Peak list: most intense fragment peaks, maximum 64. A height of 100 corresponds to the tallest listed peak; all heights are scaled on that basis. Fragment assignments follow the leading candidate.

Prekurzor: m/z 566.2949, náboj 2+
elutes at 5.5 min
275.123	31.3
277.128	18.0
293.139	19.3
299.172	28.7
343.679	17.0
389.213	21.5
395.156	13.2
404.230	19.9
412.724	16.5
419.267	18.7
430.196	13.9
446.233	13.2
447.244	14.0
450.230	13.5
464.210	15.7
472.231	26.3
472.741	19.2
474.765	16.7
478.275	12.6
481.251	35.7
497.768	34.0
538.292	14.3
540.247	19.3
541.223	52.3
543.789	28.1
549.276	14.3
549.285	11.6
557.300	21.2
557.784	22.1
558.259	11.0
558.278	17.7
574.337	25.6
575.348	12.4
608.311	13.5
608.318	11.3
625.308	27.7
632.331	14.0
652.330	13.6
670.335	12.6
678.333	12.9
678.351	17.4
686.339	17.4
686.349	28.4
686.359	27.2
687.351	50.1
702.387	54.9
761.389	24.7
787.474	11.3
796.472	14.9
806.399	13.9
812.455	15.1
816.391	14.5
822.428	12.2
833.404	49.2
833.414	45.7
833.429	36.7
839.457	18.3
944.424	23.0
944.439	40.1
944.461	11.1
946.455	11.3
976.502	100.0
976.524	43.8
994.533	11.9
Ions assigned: {"293.139": "y2", "430.196": "y3", "558.259": "y4", "686.349": "y5", "343.679": "y5++", "833.414": "y6", "481.251": "y7++", "299.172": "b3", "446.233": "b4", "574.337": "b5", "702.387": "b6", "839.457": "b7", "976.502": "b8", "540.247": "y4-H2O", "541.223": "y4-NH3", "816.391": "y6-NH3", "944.439": "y7-NH3", "822.428": "b7-NH3", "557.300": "parent-H2O++", "557.784": "parent-NH3++", "404.230": "internal-QFK"}
Plausible peptides:
1. GLQFKQHHH | 0.99
PTMs: none; Chemical formula: C51H74N18O12; Mass error: +1.7 ppm; Matched intensity: 42%; Bonds covered: 7 of 8; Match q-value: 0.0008; From protein: NADH dehydrogenase [ubiquinone] iron-sulfur protein 6, mitochondrial (Ndufs6, P52503); Taxon: Mus musculus; Precursor neutral mass: 1130.575 Da; Order not shown by the fragments: G1-L2

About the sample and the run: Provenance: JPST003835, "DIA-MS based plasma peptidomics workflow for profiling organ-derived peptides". Material from Mus musculus was analysed. The study builds a DIA-MS peptidomics workflow for mouse plasma, using organ-derived peptides to make empirical spectral libraries. Peptide extracts from plasma and eleven organs were acquired by DDA and DIA, used to build libraries, and then applied to plasma DIA data. Sample details: material: liver; extract: endogenous peptide extract. Keep in mind that nobody digested this sample with a protease before measuring it. The measurements were made on timsTOF HT.